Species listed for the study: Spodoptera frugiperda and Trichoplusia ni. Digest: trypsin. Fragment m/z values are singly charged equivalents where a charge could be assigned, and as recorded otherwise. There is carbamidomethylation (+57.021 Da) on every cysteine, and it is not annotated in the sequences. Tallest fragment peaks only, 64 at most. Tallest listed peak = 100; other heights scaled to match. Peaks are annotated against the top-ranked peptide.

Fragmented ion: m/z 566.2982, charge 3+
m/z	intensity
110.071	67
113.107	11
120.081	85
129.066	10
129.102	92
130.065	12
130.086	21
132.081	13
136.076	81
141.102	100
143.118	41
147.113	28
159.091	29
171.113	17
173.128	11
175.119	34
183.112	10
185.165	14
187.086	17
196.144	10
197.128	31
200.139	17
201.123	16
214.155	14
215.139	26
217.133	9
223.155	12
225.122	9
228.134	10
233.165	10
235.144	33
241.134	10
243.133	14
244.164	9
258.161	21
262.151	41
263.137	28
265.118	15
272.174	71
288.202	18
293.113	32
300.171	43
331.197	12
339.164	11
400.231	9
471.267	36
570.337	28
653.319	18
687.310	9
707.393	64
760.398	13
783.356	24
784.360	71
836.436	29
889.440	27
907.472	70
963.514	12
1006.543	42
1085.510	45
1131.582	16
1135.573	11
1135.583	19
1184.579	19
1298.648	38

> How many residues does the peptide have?
14 amino acid residues.

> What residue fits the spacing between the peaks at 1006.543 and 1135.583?
They sit 129.040 apart, and that matches glutamate (E) (residue mass 129.043).

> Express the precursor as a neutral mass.
The m/z less the proton mass (1.00728), all multiplied by 3, is 1695.873 Da.

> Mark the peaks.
{"y1 +R": 175.119, "y2 +P": 272.174, "y3 +Q": 400.231, "y4 +A": 471.267, "y5 +V": 570.337, "y6 +H": 707.393, "y7 +E": 836.436, "y8 +A": 907.472, "y9 +V": 1006.543, "y10 +E": 1135.583, "y11 +Y": 1298.648, "b2 +IW": 300.171, "H immonium": 110.071, "Y immonium": 136.076, "W immonium": 159.091}

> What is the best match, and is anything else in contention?
IWVYEVAEHVAQPR (confidence 99%)